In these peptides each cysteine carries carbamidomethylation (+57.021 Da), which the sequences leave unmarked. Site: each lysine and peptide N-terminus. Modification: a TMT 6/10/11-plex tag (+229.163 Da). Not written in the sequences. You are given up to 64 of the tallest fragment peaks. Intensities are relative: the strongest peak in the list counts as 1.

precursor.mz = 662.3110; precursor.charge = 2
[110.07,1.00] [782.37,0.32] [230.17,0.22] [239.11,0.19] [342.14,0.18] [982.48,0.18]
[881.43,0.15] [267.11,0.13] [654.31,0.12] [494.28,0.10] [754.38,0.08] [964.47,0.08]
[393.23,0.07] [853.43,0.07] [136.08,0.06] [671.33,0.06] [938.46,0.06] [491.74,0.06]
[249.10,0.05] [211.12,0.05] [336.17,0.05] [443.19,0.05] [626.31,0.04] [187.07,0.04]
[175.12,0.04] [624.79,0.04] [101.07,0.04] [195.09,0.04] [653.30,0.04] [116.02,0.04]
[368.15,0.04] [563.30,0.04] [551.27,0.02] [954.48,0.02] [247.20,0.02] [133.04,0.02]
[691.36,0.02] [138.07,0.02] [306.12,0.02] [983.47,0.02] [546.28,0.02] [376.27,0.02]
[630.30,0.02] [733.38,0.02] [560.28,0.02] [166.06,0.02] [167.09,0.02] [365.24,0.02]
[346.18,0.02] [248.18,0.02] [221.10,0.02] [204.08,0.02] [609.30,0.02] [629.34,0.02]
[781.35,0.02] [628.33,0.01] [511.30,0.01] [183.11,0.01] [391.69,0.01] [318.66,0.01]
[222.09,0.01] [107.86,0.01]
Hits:
1. YTCQVTHEG | 0.99
Modifications: only the fixed ones
Chemical formula: C53[13C]4H87N14[15N]O19S
Share of listed intensity explained: 79%
Bonds covered: 8 of 8
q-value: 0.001
Residues whose order the peaks leave open: none
Peak annotations: 110.07 imm H, 782.37 b4, 230.17 whole tag, 239.11 internal TH, 342.14 y3, 982.48 b6, 881.43 b5, 267.11 internal HE, 654.31 b3, 494.28 b2, 754.38 a4, 964.47 b6-H2O, 393.23 b1, 136.08 imm Y, 249.10 internal HE-H2O, 211.12 internal TH-CO, 443.19 y4, 626.31 a3, 187.07 y2-H2O, 624.79 b8++, 101.07 imm Q, 653.30 precursor-H2O++, 368.15 internal THE, 551.27 b7-H2O++, 133.04 imm C(cam), 560.28 b7++, 365.24 a1, 221.10 internal TH-H2O

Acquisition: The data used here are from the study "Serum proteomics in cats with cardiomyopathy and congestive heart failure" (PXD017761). The sample derives from Felis catus. Experimental condition: material: serum. Peptides were generated by digestion with trypsin. The measurements were made on Q Exactive.